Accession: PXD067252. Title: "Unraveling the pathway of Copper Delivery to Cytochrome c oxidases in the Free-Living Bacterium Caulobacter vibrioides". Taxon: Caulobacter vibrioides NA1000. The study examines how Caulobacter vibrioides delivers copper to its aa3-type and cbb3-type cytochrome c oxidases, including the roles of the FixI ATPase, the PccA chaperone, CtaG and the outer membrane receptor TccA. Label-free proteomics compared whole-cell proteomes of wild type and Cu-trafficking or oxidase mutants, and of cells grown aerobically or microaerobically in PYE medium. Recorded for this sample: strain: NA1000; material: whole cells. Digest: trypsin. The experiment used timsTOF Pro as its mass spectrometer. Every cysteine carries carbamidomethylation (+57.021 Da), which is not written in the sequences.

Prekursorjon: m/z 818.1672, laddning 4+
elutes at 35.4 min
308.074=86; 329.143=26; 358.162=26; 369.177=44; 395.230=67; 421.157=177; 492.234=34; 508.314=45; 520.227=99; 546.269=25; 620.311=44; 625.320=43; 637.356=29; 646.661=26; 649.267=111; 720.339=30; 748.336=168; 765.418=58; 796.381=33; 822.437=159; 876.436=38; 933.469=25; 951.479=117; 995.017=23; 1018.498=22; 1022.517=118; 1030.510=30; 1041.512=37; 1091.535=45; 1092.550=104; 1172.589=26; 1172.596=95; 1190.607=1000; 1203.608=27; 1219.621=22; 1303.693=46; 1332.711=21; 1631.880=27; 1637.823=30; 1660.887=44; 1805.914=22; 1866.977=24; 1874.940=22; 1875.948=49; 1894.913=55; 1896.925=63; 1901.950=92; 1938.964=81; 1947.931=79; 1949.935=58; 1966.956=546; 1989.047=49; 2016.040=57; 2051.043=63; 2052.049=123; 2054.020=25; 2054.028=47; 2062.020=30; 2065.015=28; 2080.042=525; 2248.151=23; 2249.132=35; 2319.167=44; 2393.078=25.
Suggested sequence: M[Oxidation]CLVEVKPGPPKPQASCALPAAEGQEIFTK (very strong, 99%)
Chemical formula: C143H233N37O44S3; Calculated monoisotopic mass: 3268.6294 Da; Precursor error: +3.1 ppm; Explained intensity: 76%; Bonds covered: 16 of 29; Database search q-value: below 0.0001
Peaks accounted for:
  308.074 b(2)
  329.143 internal AAEG
  369.177 internal PAAE
  395.230 y(3)
  421.157 b(3)
  492.234 a(4)
  508.314 y(4)
  520.227 b(4)
  637.356 y(5)
  649.267 b(5)
  720.339 a(6)
  748.336 b(6)
  765.418 y(6)
  822.437 y(7)
  876.436 b(7)
  933.469 y(8)-H2O
  951.479 y(8)
  1022.517 y(9)
  1030.510 b(9)
  1172.596 y(11)-H2O
  1190.607 y(11)
  1303.693 y(12)
  1938.964 a(18)
  1949.935 b(18)-NH3
  1966.956 b(18)
  2016.040 b(19)-CH4SO
  2052.049 a(19)
  2062.020 b(19)-H2O
  2080.042 b(19)
  2248.151 b(21)
  2319.167 b(22)